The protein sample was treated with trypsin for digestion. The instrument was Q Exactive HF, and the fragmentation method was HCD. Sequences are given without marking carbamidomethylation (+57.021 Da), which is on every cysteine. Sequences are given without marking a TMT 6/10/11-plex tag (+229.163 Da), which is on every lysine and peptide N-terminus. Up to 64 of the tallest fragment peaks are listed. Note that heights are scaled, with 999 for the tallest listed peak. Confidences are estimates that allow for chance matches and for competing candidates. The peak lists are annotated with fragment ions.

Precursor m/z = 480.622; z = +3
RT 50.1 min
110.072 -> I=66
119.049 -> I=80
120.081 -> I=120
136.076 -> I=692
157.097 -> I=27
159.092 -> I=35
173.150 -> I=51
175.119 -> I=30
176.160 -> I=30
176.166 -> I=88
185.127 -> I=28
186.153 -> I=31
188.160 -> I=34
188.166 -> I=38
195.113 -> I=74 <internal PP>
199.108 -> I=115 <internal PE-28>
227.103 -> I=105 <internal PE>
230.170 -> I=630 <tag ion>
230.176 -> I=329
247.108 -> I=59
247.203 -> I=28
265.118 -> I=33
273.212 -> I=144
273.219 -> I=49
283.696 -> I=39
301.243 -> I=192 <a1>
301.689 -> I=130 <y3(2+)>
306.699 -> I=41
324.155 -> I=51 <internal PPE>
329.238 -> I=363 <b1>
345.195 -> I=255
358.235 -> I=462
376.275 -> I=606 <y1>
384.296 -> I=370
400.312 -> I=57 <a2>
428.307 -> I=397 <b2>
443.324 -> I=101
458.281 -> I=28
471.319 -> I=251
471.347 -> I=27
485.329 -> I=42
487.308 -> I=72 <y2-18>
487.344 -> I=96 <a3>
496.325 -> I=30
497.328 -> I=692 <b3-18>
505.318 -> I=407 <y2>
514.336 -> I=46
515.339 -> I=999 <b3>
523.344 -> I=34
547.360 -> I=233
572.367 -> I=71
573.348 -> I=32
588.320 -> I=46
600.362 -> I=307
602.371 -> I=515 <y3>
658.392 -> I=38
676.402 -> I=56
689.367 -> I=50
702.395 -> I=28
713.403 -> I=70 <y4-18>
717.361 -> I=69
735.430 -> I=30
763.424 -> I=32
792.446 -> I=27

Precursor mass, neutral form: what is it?
The m/z less the proton mass (1.00728), all multiplied by 3, is 1438.844 Da.

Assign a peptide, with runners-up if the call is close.
VVSPPEPEK
Probability: 0.99

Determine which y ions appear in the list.
y1, y2 and y3.

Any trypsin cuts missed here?
No, none.

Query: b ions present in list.
b1, b2 and b3.